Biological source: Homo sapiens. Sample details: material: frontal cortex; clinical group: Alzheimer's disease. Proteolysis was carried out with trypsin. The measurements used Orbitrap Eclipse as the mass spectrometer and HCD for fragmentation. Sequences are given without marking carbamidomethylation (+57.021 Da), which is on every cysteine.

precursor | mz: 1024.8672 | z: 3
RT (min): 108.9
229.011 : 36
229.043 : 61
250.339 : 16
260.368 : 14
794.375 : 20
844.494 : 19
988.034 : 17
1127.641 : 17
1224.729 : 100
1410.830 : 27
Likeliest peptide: RDDPNPVFNEAM(ox)IFSVPAIVLQDLSLR, 60%
Labelled peaks: 794.38 = b7, 844.49 = y7, 1224.73 = y11, 1410.83 = y13